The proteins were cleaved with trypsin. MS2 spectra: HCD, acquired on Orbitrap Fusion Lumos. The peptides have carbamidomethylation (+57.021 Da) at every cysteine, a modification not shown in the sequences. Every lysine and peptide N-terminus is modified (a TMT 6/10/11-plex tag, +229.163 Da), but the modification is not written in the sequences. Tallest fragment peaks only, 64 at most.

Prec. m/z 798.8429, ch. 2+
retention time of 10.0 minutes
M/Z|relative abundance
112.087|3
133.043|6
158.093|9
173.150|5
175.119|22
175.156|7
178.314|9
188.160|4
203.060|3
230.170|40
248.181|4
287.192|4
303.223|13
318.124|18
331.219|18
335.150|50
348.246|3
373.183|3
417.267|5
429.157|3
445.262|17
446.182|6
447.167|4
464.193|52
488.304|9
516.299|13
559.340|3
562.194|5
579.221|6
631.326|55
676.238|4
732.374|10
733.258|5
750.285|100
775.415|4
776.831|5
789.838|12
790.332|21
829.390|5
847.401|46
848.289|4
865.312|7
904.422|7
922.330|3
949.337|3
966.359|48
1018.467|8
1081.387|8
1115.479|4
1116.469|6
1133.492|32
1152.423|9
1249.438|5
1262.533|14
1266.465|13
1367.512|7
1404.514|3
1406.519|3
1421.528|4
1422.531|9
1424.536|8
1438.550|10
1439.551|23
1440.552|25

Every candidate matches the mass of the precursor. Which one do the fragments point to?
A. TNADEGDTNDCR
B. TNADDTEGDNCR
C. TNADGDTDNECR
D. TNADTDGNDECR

TNADTDGNDECR, labeled D. Tally of matched b and y ions: 11 for A, 13 for B, 14 for C and 20 for D.

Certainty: 99%
Interpreted peaks: 750.285 -> y6, 631.326 -> b4, 464.193 -> y3, 335.150 -> y2, 966.359 -> y8, 847.401 -> b6, 230.170 -> whole tag, 1133.492 -> b9, 175.119 -> y1, 790.332 -> precursor-17(2+), 318.124 -> y2-17, 331.219 -> b1, 445.262 -> b2, 1262.533 -> b10, 1266.465 -> y11, 516.299 -> b3, 303.223 -> a1, 789.838 -> precursor-18(2+), 732.374 -> b5, 1152.423 -> y10, 158.093 -> y1-17, 488.304 -> a3, 1081.387 -> y9, 1018.467 -> b8, 904.422 -> b7, 865.312 -> y7, 579.221 -> y4, 446.182 -> y3-18, 133.043 -> immonium C(cam), 1116.469 -> b9-17, 417.267 -> a2, 733.258 -> y6-17, 562.194 -> y4-17, 1249.438 -> y11-17, 829.390 -> b6-18, 676.238 -> y5-17, 1115.479 -> b9-18, 447.167 -> y3-17, 848.289 -> y7-17, 949.337 -> y8-17, 112.087 -> immonium R-17